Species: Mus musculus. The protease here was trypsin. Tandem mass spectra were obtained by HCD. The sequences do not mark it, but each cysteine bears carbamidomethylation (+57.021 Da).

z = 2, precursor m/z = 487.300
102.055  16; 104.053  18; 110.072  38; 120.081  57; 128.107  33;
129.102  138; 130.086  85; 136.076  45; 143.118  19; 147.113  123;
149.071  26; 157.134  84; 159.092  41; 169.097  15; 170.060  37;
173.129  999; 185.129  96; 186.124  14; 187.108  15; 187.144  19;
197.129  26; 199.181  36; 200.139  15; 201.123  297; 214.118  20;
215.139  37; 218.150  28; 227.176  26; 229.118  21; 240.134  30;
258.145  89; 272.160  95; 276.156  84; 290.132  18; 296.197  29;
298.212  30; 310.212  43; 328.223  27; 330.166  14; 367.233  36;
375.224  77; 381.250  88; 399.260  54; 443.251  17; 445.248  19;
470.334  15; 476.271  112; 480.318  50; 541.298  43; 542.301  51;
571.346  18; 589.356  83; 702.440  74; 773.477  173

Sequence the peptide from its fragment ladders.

For the precursor at m/z 487.300 in charge state 2+, the neutral mass is 972.585 Da.

For the y series, read from the C-terminus and start from water plus a proton (19.018):
y1 147.113: +128.095 = K
y2 276.156: +129.043 = E
y3 375.224: +99.068 = V
y4 476.271: +101.047 = T
y5 589.356: +113.085 = L/I
y6 702.440: +113.084 = L/I
y7 773.477: +71.037 = A
Step from the final y ion to the whole peptide (MH+): 200.12 = maybe L/I + S, or T + V; order not shown

Start at 1.007 (a proton) and follow the b series from the N-terminus:
b2 201.123: +200.116 = maybe L/I + S, or T + V; order not shown
b3 272.160: +71.037 = A

What the steps support is {200.116}ALLTVEK; they leave the rest open. Mass does not tell L from I, so L stands for either.

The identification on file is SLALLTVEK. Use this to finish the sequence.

200.116: SL, 200.116 by calculation
Total: 972.586 Da calculated, 972.585 Da from the precursor.

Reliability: 0.99
Annotated peaks: Imm-E = 102.055, y1-H2O = 129.102, y1-NH3 = 130.086, y1 = 147.113, int LA-CO = 157.134, a2 = 173.129, int LA = 185.129, int LT-CO = 187.144, int LT-H2O = 197.129, int LL-CO = 199.181, b2 = 201.123, int LT = 215.139, int LL = 227.176, int VE = 229.118, y2-H2O = 258.145, b3 = 272.160, y2 = 276.156, int LAL = 298.212, int LLT-H2O = 310.212, int LLT = 328.223, int TVE = 330.166, b4-H2O = 367.233, y3 = 375.224, int ALLT = 399.260, int LTVE = 443.251, y4 = 476.271, b5-H2O = 480.318, y5-H2O = 571.346, y5 = 589.356, y6 = 702.440, y7 = 773.477